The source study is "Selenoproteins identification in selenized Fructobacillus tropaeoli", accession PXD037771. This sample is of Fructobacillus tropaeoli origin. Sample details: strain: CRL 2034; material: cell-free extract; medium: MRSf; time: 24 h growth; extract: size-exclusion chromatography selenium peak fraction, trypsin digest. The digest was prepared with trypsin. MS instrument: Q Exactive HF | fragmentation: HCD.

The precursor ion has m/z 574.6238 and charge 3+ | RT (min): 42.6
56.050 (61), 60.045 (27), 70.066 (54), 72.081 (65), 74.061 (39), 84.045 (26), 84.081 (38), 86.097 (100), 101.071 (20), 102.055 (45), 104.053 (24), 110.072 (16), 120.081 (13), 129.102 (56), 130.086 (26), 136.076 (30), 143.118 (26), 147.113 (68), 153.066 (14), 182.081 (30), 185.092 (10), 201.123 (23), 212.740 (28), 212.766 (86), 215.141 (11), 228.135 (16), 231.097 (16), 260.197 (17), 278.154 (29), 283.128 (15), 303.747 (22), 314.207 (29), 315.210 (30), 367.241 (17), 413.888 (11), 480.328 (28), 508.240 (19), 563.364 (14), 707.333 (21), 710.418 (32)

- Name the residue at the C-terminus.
  Lysine, i.e. K.

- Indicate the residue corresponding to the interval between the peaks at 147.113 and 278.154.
  Subtraction gives 131.041, which matches the residue mass of methionine (M) (131.040).

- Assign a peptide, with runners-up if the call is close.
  {"RPIITEASM[+15.9949]AQTEMK": 0.99}

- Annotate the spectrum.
  147.11: y1 +K
74.06: y1++
278.15: y2 +M
508.24: y4 +TE
707.33: y6 +AQ
367.24: b3 +RPI
480.33: b4 +I
710.42: b6 +TE
129.10: y1-H2O
130.09: y1-NH3
563.36: b5-H2O
60.05: imm(S)
70.07: imm(P)
84.05: imm(E-H2O)
84.08: imm(K-NH3)
86.10: imm(L/I)
101.07: imm(Q)
102.06: imm(E)
104.05: imm(M)

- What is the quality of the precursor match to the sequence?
  The m/z calculates to 574.6235, so the error is +0.5 ppm.

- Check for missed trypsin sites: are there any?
  No site was missed.

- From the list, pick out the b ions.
  b3, b4 and b6.